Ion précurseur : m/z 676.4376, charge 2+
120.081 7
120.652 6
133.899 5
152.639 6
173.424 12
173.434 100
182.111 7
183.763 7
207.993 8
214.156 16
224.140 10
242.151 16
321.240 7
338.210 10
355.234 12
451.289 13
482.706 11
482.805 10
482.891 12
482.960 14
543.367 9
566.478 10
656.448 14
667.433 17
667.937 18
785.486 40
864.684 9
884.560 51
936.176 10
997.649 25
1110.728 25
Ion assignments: 214.156 is a(2); 224.140 is b(2)-H2O; 242.151 is b(2); 338.210 is b(3)-NH3; 355.234 is b(3); 451.289 is b(4)-NH3; 543.367 is y(5); 656.448 is y(6); 667.433 is prec-H2O^2; 667.937 is prec-H2O^2 isotope; 785.486 is y(7); 884.560 is y(8); 997.649 is y(9); 1110.728 is y(10)
ID: QLLLVELAALLR (near certain, 99%)
Theoretical neutral mass: 1350.8599 Da
Error: +0.6 ppm
Matched intensity: 53%
Bond coverage: 6 of 11
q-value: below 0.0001
Measured neutral mass: 1350.861 Da
Order taken from the database: Q1-L2, A8-R12

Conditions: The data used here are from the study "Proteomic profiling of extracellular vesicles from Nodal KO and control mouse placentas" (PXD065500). Taxonomy: Mus musculus. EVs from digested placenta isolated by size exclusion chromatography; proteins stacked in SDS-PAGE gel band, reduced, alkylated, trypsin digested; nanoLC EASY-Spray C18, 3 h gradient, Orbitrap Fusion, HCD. Sample conditions: material: placental extracellular vesicles; time: embryonic day 10.5; extract: size exclusion chromatography EVs, gel band. Digestion was done with trypsin. Note that the instrument was Orbitrap Fusion.